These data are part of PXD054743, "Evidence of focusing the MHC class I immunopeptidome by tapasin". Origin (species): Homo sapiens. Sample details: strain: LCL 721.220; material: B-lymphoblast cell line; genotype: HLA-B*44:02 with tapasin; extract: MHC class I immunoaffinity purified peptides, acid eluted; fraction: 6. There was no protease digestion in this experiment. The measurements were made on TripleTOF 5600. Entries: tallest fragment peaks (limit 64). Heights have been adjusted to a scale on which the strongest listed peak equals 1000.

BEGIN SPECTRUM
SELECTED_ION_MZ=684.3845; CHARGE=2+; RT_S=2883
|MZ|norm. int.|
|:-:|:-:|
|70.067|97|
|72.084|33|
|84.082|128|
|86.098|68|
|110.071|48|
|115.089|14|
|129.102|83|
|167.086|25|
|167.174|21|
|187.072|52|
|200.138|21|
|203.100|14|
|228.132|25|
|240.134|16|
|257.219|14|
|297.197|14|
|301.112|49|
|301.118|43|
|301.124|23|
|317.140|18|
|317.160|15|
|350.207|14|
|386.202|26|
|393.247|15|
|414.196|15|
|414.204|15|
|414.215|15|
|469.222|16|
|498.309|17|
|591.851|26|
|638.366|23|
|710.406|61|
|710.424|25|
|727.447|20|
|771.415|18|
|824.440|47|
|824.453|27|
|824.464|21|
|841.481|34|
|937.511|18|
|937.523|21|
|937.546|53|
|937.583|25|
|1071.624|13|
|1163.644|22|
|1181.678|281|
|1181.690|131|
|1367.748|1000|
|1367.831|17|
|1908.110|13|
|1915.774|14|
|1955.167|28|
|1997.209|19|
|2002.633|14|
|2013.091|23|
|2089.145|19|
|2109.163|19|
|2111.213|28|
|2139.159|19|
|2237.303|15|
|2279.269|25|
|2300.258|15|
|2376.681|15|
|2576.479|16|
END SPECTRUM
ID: GENILNPLRRW (prob. 99%)
Modifications: none | Calculated monoisotopic mass: 1366.7470 Da | Explained intensity: 53% | Cleavages seen: 6 of 10 | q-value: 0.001 | Source protein: Epimerase family protein SDR39U1 (SDR39U1, Q9NRG7) | Protein positions: 60-70 | Taxon: Homo sapiens | Stretches of unproven order: G1-E2, P7-R10
Ions assigned: immonium P at 70.067, immonium L/I at 86.098, b_2+ at 187.072, b_3+ at 301.112, a_4+ at 386.202, b_4+ at 414.196, y_5-NH3+ at 710.406, y_5+ at 727.447, y_6-NH3+ at 824.453, y_6+ at 841.481, y_7-NH3+ at 937.546, b_10+ at 1163.644, y_9+ at 1181.690, prec+ at 1367.748